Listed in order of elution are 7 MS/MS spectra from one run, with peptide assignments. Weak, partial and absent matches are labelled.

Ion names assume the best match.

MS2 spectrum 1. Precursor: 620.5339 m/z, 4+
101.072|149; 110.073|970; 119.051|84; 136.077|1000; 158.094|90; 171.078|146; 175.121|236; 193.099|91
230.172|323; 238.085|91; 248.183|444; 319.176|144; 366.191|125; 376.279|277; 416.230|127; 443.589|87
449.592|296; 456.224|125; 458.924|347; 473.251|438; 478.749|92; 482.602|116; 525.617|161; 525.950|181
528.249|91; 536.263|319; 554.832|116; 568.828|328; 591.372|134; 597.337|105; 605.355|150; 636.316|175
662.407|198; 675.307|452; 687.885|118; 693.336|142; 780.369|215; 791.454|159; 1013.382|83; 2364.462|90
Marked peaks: immonium Q = 101.072, immonium H = 110.073, immonium Y = 136.077, y1-NH3+ = 158.094, y1+ = 175.121, tag ion = 230.172, y3+ = 319.176, b5++ = 366.191, y4+ = 416.230, y5-NH3+ = 456.224, y5+ = 473.251, b7++ = 478.749, b8++ = 536.263, y6+ = 636.316, b10++ = 675.307, y7+ = 693.336, y8+ = 780.369
Top candidate: (tmt)-HGSYGPQDYDYGQSGYGPSGR selected as M+2
How sure: low, 60%
Close rivals: (tmt)-HGSYGPQDYDYGQ(deam)SGYGPSGR selected as M+1 - very low, 30%

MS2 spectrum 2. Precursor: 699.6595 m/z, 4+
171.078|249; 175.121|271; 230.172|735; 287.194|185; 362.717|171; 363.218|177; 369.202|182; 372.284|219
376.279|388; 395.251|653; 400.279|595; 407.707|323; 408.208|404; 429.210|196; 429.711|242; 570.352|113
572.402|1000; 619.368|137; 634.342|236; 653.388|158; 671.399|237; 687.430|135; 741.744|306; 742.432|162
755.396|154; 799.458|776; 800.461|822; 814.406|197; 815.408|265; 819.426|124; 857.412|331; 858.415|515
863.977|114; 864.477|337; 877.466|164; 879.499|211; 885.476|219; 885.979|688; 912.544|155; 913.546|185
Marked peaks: tag ion = 230.172, y1+ = 376.279, b3++ = 395.251, internal K(tmt)DP = 570.352, y3+ = 572.402, b8++ = 634.342, y4+ = 687.430, b15+++ = 741.744, b11++ = 755.396, b12++ = 819.426
Top candidate: (tmt)-SK(tmt)DYGSGNAGNQIK(tmt)DPVK(tmt) selected as M+1
How sure: fairly high, 90%

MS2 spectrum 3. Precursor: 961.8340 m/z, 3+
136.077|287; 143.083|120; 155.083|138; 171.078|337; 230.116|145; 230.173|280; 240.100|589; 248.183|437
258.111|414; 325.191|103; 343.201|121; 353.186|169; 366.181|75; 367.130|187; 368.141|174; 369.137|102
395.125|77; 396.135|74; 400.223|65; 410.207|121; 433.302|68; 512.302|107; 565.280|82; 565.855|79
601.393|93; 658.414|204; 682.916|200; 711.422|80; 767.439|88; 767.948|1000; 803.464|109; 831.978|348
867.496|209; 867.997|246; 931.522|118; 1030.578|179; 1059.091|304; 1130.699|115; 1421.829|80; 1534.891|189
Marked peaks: no ion series assigned
Top candidate: not identified

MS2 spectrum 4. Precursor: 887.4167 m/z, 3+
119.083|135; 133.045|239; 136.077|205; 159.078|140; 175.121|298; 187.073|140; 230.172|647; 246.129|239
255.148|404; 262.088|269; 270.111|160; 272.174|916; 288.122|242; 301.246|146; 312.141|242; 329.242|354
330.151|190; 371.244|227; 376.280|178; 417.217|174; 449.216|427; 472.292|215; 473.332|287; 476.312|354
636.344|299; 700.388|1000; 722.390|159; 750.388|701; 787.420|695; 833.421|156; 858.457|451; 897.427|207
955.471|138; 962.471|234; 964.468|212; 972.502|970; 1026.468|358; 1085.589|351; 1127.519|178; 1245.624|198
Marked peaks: immonium C(cam) = 133.045, internal TG = 159.078, y1+ = 175.121, internal GE = 187.073, tag ion = 230.172, y2-NH3+ = 255.148, internal NM(ox) = 262.088, internal ETG-H2O = 270.111, y2+ = 272.174, internal ETG = 288.122, a1+ = 301.246, internal PMT-H2O = 312.141, b1+ = 329.242, internal PMT = 330.151, y3+ = 371.244, y4+ = 472.292, b2+ = 476.312, b3+ = 636.344, y6+ = 700.388, a4+ = 722.390, b4+ = 750.388, y7+ = 787.420, b5-CH4SO+ = 833.421, y8+ = 858.457, b5+ = 897.427, y9-NH3+ = 955.471, b6-CH4SO+ = 962.471, y9+ = 972.502, b6+ = 1026.468, y10+ = 1085.589, b7+ = 1127.519, y11+ = 1245.624
Top candidate: (tmt)-VFC(cam)NM(ox)ETGETC(cam)INASPMTVPR selected as M+1
How sure: high, 99%

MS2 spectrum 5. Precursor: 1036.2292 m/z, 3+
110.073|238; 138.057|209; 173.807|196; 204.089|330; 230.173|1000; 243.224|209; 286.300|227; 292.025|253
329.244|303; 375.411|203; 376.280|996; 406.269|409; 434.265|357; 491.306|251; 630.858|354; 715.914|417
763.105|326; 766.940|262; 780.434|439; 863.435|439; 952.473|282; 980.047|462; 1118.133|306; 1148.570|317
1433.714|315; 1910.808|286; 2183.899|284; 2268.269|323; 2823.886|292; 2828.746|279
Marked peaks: tag ion = 230.173, y1+ = 376.280, a2+ = 406.269, b2+ = 434.265, y2+ = 491.306, b8++ = 630.858, b10++ = 715.914, b11++ = 780.434, y6+ = 863.435, y9+ = 1148.570, y12+ = 1433.714
Top candidate: (tmt)-GFPGEK(tmt)GELGEIGLDGLDGEEGDK(tmt) selected as M+1
How sure: fairly high, 90%

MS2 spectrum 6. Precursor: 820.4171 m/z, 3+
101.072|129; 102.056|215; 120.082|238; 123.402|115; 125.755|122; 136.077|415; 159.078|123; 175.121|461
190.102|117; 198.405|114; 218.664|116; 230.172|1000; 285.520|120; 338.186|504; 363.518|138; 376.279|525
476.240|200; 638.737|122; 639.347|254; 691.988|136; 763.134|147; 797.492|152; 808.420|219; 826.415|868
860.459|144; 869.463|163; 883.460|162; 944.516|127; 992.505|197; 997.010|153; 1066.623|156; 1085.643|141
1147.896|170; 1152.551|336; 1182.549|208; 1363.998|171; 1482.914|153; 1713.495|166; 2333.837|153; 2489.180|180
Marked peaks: immonium Q = 101.072, immonium E = 102.056, immonium Y = 136.077, y1+ = 175.121, tag ion = 230.172, y2+ = 338.186, b2+ = 476.240, b7++ = 639.347, y6+ = 808.420, b10++ = 826.415, y14++ = 992.505, b13++ = 997.010, y9+ = 1182.549
Top candidate: (tmt)-MDSELK(tmt)N(deam)MQDLVEEYR
How sure: medium, 70%
Close rivals: something unlisted - very low, 30%

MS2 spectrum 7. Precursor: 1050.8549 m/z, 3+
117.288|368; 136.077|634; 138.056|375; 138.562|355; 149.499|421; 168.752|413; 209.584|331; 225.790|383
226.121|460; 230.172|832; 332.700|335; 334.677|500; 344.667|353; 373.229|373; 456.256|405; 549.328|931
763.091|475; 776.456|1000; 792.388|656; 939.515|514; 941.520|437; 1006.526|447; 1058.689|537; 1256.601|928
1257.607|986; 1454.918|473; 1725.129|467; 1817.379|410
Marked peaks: immonium Y = 136.077, tag ion = 230.172, b3+ = 549.328, b5+ = 776.456, y8+ = 792.388, b6+ = 939.515, y10+ = 1006.526, b9+ = 1256.601, b9+ 13C = 1257.607
Top candidate: (tmt)-FATVQYSDDPQTEFGLDTLGSGSDTIR selected as M+1
How sure: low, 60%
Close rivals: something unlisted - low, 40%

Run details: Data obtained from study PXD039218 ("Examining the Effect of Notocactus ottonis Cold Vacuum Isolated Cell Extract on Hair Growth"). The peptides result from digestion with trypsin. Setup: Q Exactive, HCD.